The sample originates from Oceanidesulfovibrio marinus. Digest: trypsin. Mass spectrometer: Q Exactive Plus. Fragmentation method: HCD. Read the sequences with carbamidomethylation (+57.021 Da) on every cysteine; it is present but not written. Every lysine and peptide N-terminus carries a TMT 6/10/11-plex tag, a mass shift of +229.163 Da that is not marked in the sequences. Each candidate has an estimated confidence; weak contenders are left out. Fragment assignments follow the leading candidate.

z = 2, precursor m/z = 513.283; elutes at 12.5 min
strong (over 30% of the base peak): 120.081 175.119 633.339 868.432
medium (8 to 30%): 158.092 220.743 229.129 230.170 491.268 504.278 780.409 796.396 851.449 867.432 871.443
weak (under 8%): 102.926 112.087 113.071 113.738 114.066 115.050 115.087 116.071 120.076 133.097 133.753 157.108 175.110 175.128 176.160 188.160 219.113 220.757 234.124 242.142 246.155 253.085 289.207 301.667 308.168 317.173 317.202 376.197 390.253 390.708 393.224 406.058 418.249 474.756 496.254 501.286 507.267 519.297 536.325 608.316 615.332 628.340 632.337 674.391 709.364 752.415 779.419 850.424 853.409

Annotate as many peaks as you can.
* 175.119 = y1
* 246.155 = y2
* 393.224 = y3
* 507.267 = y4
* 608.316 = y5
* 709.364 = y6
* 317.202 = b1
* 418.249 = b2
* 519.297 = b3
* 633.339 = b4
* 780.409 = b5
* 851.449 = b6
* 157.108 = y1-H2O
* 158.092 = y1-NH3
* 229.129 = y2-NH3
* 376.197 = y3-NH3
* 501.286 = b3-H2O
* 615.332 = b4-H2O
* 289.207 = a1
* 390.253 = a2
* 752.415 = a5
* 504.278 = p-H2O++
* 219.113 = int(FA)
* 112.087 = Imm-R-NH3
* 120.081 = Imm-F
* 230.170 = whole tag

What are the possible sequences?
STTNFAR
Probability correct: 99%
Competing matches: none found

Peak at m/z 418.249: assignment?
The peak at m/z 418.249 is assigned to b2, which represents the first 2 residues (ST), charge 1+.

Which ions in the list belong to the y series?
y1, y2, y3, y4, y5 and y6.

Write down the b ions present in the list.
b1, b2, b3, b4, b5 and b6.

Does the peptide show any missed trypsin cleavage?
None were missed.